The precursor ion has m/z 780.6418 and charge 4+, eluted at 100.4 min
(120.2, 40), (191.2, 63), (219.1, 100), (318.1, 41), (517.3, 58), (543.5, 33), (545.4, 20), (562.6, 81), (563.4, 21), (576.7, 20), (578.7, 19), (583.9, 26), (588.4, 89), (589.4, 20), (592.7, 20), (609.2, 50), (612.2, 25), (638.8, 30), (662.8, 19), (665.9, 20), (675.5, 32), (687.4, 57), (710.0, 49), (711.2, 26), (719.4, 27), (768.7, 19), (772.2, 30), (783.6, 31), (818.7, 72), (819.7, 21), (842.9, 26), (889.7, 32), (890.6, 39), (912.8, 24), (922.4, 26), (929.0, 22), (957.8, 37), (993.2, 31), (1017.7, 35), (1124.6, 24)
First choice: AFVPPFVNHVFADPAGSFTTGAAMVAEVNR, 0.90
Modified residues: none
Elemental formula: C143H211N37O40S
Theoretical neutral mass: 3118.5335 Da
Mass error: +1.5 ppm
Explained intensity: 45%
Bond coverage: 9 of 29
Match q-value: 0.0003
Matched peaks:
(120.2, 40) [imm(F)], (191.2, 63) [a2], (219.1, 100) [b2], (318.1, 41) [b3], (517.3, 58) [y4], (543.5, 33) [?], (545.4, 20) [?], (562.6, 81) [?], (563.4, 21) [?], (576.7, 20) [?], (578.7, 19) [?], (583.9, 26) [?], (588.4, 89) [y5], (589.4, 20) [y5 M+1], (592.7, 20) [?], (609.2, 50) [?], (612.2, 25) [?], (638.8, 30) [?], (662.8, 19) [?], (665.9, 20) [?], (675.5, 32) [?], (687.4, 57) [y6], (710.0, 49) [?], (711.2, 26) [?], (719.4, 27) [?], (768.7, 19) [?], (772.2, 30) [?], (783.6, 31) [?], (818.7, 72) [y7], (819.7, 21) [y7 M+1], (842.9, 26) [?], (889.7, 32) [y8], (890.6, 39) [?], (912.8, 24) [?], (922.4, 26) [?], (929.0, 22) [?], (957.8, 37) [?], (993.2, 31) [?], (1017.7, 35) [y10], (1124.6, 24) [y22(2+)]

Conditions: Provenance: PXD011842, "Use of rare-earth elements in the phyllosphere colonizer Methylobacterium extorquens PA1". Source organism: Methylorubrum extorquens PA1. Recorded for this sample: strain: PA1; material: bacterial cells. Enzyme used for proteolysis: trypsin. Acquired on Orbitrap Fusion with HCD. The fragment scans are low resolution (about ±0.5 m/z).